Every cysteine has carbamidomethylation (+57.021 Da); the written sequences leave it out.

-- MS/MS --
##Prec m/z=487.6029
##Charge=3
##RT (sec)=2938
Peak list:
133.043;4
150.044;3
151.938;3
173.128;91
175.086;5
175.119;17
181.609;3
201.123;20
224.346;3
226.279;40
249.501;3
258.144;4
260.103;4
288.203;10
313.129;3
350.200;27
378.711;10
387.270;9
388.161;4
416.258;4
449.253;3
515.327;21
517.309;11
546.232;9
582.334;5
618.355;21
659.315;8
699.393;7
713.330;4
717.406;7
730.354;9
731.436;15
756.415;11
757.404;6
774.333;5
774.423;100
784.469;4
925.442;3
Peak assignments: 175.119 -> y1, 288.203 -> y2, 416.258 -> y3, 517.309 -> y4, 618.355 -> y5, 731.436 -> y6, 258.144 -> b2, 546.232 -> b4, 659.315 -> b5, 730.354 -> b6, 784.469 -> y7-H2O, 713.330 -> b6-NH3, 133.043 -> imm(C(cam))
Proposed sequence: KEQCLALTTQLR, probability 99%
Modified residues: only the fixed ones
Elemental formula: C61H109N19O20S
Share of listed intensity explained: 23%
Measured neutral mass: 1459.787 Da
Order not shown by the fragments: K1-E2, Q3-C4

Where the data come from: Species in the dataset: Synechocystis sp. PCC 6803 and Chlamydomonas reinhardtii. Digitonin lysis, anti-VIPP1 (Protein A Dynabeads) or anti-FLAG M2 immunoprecipitation, SDS-PAGE, in-gel reduction, alkylation and trypsin digestion; nano-LC C18 with Orbitrap Exploris 480 FAIMS DDA or Orbitrap Astral DIA. Sample details: extract: co-immunoprecipitation eluate, in-gel trypsin digest. Digest: trypsin. Spectra were acquired by HCD fragmentation.